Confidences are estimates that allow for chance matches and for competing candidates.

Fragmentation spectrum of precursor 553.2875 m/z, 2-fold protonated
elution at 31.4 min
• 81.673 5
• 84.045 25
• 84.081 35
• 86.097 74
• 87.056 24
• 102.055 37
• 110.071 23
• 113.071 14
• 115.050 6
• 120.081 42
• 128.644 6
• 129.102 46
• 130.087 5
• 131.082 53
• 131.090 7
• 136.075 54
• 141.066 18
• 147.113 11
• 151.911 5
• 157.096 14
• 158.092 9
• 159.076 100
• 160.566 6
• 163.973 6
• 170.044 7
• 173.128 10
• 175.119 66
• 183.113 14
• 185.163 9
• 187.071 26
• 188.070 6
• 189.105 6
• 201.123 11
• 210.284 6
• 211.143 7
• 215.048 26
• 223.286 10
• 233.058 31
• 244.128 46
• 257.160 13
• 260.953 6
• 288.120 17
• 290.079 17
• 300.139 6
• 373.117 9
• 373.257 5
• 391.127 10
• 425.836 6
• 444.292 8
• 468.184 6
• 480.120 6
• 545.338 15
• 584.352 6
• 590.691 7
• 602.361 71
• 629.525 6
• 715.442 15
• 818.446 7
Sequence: TGECIGTAVVR
Match confidence: very high
Modified residues: none | Elemental formula: C45H80N14O16S | Precursor error: +0.6 ppm | Explained intensity: 58% | Backbone bonds with an ion: 8 of 10 | Protein's organism: Priestia megaterium | Residues the ladder does not order: T1-G2
Fragment assignments: immonium E-H2O at 84.045; immonium L/I at 86.097; immonium E at 102.055; a2 at 131.082; b2-H2O at 141.066; y1-NH3 at 158.092; b2 at 159.076; y1 at 175.119; internal GE at 187.071; internal EC-H2O at 215.048; internal EC at 233.058; y2-NH3 at 257.160; b3 at 288.120; internal GEC at 290.079; b4-H2O at 373.117; y3 at 373.257; b4 at 391.127; y4 at 444.292; y5 at 545.338; y6-H2O at 584.352; y6 at 602.361; y7 at 715.442; y8 at 818.446

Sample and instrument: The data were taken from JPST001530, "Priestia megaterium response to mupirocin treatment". The sample analysed here came from Priestia megaterium NBRC 15308 = ATCC 14581. Recorded for this sample: strain: NBRC 15308 (ATCC 14581). The enzyme used for digestion was trypsin. Measurements were performed with Q Exactive as the instrument.